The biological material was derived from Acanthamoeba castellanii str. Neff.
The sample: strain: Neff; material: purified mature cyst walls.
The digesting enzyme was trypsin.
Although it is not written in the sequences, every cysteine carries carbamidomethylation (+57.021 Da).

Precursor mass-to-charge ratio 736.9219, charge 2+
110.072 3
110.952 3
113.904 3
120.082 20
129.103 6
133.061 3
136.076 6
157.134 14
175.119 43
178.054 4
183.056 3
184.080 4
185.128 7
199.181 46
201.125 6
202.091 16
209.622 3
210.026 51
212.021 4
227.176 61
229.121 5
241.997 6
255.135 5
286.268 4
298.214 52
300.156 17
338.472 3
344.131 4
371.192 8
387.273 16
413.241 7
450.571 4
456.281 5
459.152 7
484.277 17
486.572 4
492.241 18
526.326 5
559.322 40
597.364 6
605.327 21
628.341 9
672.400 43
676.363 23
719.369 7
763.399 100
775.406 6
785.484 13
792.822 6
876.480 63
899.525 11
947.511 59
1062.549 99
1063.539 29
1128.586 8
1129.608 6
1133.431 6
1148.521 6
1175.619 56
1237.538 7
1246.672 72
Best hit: ILALDALSALTTDR
Estimated probability: 0.99
Competing matches: none close
Formula: C64H113N17O22
Bonds covered: 10 of 13
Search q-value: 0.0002
Fragment annotation:
m/z 175.119: y1
m/z 492.241: y4
m/z 605.327: y5
m/z 676.363: y6
m/z 763.399: y7
m/z 876.480: y8
m/z 947.511: y9
m/z 1062.549: y10
m/z 1175.619: y11
m/z 1246.672: y12
m/z 227.176: b2
m/z 298.214: b3
m/z 526.326: b5
m/z 597.364: b6
m/z 199.181: a2
m/z 157.134: int LA-CO
m/z 185.128: int LA
m/z 201.125: int LS
m/z 229.121: int LD
m/z 300.156: int ALD
m/z 371.192: int ALDA
m/z 413.241: int LALD